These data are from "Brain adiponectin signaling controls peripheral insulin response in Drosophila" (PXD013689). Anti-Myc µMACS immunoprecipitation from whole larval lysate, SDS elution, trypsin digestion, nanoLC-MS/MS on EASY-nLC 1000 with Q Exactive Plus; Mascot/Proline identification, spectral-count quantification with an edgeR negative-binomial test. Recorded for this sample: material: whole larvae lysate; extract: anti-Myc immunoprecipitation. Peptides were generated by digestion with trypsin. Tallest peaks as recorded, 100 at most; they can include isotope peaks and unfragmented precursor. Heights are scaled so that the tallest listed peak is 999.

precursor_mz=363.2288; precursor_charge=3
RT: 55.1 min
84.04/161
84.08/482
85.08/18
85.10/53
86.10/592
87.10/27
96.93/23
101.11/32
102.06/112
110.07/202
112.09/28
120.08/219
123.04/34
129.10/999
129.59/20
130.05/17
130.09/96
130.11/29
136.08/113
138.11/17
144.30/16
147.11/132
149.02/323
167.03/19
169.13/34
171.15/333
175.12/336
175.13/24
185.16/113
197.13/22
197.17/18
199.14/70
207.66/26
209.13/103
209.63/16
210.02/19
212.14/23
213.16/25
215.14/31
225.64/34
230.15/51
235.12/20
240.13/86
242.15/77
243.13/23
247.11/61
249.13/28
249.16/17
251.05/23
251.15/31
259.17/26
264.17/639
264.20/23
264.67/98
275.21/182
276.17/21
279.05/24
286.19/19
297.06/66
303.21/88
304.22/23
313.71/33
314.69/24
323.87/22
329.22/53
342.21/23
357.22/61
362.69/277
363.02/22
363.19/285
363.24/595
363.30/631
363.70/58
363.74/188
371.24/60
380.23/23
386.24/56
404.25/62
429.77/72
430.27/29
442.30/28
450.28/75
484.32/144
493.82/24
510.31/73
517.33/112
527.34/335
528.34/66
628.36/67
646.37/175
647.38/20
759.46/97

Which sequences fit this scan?
TKVLELEKK
How sure: 99%

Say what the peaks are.
84.04 (immonium E-H2O); 84.08 (immonium K-NH3); 85.08 (immonium K-NH3 isotope); 86.10 (immonium L/I); 87.10 (immonium L/I isotope); 101.11 (immonium K); 102.06 (immonium E); 129.10 (y1-H2O+); 129.59 (y2-NH3++); 130.09 (y1-NH3+); 138.11 (y2++); 147.11 (y1+); 212.14 (b2-H2O+); 230.15 (b2+); 259.17 (y4++); 275.21 (y2+); 314.69 (y5-H2O++); 329.22 (b3+); 357.22 (precursor-H2O+++); 380.23 (y6++); 386.24 (y3-H2O+); 404.25 (y3+); 429.77 (y7++); 430.27 (y7++ isotope); 442.30 (b4+); 493.82 (y8++); 517.33 (y4+); 628.36 (y5-H2O+); 646.37 (y5+); 647.38 (y5+ isotope); 759.46 (y6+)

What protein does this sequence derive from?
Myosin heavy chain, non-muscle (zip, Q99323), residues 1525 to 1533.

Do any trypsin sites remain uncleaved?
2 missed, following K2 and K8.

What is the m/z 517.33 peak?
Peak at m/z 517.33, assigned y4+: the last 4 residues (LEKK), charge 1+.